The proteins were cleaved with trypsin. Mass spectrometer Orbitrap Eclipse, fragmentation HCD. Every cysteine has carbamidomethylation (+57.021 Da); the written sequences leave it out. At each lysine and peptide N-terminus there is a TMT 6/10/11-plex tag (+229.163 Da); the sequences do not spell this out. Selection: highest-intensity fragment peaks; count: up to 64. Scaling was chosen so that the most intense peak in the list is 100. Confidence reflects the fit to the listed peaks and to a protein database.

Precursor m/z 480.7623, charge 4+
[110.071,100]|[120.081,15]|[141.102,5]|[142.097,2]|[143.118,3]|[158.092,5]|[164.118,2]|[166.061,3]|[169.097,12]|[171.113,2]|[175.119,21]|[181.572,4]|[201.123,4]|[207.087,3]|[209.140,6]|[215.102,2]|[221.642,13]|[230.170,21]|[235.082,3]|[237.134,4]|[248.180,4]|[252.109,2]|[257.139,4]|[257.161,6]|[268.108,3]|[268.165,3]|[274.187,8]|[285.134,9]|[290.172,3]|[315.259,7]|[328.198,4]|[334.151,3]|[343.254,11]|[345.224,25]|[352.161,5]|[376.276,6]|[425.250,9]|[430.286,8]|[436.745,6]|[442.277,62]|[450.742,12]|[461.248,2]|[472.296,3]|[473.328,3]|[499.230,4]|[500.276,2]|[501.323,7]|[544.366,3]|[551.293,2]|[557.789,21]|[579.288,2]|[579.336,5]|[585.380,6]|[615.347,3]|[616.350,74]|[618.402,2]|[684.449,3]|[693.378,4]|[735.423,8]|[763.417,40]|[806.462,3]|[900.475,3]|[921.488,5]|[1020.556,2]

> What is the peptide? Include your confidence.
1. ISADFHVDLNHPAVR: firm, 99%

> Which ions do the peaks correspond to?
110.071 imm. H
120.081 imm. F
141.102 internal PA-CO
143.118 internal AV-CO
158.092 y1-NH3
169.097 internal PA
171.113 internal AV
175.119 y1
209.140 internal HV-CO
215.102 internal VD
221.642 y4(2+)
230.170 intact tag
237.134 internal HV
252.109 internal NH
257.139 internal FH-CO
257.161 y2-NH3
268.165 internal PAV
274.187 y2
285.134 internal FH
290.172 y5(2+)
315.259 a1
328.198 y3-NH3
343.254 b1
345.224 y3
352.161 internal HVD
425.250 y4-NH3
430.286 b2
442.277 y4
450.742 b6(2+)
461.248 y8(2+)
473.328 a3
499.230 internal DFHV
500.276 b7(2+)
501.323 b3
557.789 b8(2+)
579.336 y5
616.350 b4
693.378 y6
735.423 a5
763.417 b5
806.462 y7
900.475 b6
921.488 y8
1020.556 y9

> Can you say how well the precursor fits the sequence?
The error is -0.8 ppm, given a calculated m/z of 480.7627.

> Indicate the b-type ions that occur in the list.
b1, b2, b3, b4, b5, b6, b7 and b8.

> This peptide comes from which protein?
Dedicator of cytokinesis protein 10 (Dock10, Q8BZN6), residues 438 to 452.